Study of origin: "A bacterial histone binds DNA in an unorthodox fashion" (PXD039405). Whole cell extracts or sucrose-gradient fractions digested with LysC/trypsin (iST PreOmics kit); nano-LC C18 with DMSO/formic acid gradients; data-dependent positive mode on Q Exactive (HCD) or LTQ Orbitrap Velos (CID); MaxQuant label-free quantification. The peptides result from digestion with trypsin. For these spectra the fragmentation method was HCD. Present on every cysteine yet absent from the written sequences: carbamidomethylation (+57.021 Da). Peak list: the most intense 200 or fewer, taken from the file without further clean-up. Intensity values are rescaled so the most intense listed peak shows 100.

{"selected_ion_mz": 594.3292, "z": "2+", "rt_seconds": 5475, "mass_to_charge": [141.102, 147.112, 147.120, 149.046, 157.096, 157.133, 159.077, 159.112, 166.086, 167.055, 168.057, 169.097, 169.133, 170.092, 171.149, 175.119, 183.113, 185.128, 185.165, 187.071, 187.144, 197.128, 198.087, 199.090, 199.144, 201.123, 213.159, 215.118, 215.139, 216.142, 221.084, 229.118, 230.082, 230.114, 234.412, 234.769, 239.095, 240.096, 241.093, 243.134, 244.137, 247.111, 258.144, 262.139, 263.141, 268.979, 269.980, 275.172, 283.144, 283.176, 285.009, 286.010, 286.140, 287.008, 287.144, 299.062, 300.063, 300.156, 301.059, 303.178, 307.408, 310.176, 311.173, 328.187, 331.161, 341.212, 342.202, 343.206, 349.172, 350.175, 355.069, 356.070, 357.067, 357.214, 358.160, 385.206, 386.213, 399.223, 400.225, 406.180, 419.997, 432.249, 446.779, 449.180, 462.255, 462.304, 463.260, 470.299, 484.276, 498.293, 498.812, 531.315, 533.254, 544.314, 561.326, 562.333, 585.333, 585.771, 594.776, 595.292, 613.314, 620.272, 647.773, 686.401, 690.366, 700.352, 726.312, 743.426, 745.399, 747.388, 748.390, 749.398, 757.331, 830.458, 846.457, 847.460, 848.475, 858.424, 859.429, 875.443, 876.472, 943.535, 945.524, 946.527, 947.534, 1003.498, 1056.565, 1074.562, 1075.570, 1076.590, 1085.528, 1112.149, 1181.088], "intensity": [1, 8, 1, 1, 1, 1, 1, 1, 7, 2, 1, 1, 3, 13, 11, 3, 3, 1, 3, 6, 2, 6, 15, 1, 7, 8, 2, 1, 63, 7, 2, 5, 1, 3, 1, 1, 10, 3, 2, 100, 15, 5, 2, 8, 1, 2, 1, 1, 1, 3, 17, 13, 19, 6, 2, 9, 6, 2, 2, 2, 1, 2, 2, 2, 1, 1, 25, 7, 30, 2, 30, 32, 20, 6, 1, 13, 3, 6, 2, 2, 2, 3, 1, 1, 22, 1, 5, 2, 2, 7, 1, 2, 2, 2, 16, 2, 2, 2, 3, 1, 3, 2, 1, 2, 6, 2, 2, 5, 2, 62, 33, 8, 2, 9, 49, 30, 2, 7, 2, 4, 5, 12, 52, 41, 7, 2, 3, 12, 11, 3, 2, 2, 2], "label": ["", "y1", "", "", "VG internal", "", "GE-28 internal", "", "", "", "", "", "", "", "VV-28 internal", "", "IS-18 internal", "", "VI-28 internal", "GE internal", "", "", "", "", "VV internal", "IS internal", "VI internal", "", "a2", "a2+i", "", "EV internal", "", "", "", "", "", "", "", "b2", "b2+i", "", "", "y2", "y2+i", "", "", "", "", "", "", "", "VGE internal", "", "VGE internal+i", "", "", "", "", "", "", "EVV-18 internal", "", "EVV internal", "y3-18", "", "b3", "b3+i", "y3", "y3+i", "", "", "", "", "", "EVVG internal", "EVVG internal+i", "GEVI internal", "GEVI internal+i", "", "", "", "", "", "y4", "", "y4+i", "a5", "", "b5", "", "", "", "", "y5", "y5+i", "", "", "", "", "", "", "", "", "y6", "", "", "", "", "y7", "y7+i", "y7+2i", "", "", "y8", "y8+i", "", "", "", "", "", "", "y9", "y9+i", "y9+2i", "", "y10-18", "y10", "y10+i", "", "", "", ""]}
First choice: IEVVGEVISDK (secure, 99%)
Molecular formula: C52H90N12O19
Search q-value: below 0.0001